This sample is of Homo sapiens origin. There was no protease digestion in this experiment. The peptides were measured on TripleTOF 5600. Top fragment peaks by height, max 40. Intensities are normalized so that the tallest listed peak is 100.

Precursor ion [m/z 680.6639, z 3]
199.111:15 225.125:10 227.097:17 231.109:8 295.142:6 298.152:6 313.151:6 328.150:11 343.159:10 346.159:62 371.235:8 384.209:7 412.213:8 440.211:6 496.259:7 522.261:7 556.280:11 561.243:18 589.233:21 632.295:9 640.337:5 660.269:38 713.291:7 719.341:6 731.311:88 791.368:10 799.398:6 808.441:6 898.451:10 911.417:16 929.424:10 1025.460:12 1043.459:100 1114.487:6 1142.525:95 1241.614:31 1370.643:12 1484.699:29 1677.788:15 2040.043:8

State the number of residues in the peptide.
It has 20 residues.

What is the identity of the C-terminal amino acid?
Threonine, i.e. T.

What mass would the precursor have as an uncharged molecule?
Mass (neutral) 2038.970 Da, computed as (m/z − 1.00728) × 3.

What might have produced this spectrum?
(pyro)-QPGEGHAAPTNVVENPLPET
Estimated confidence: secure

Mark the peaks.
295.142 -> internal-PTN-H2O; 313.151 -> internal-PTN; 328.150 -> y3-H2O; 343.159 -> internal-VEN; 346.159 -> y3; 561.243 -> a6; 589.233 -> b6; 660.269 -> b7; 713.291 -> b8-H2O; 731.311 -> b8; 791.368 -> b16++; 799.398 -> y7; 898.451 -> y8; 911.417 -> b10-H2O; 929.424 -> b10; 1025.460 -> b11-H2O; 1043.459 -> b11; 1142.525 -> b12; 1241.614 -> b13; 1370.643 -> b14; 1484.699 -> b15; 1677.788 -> b17-NH3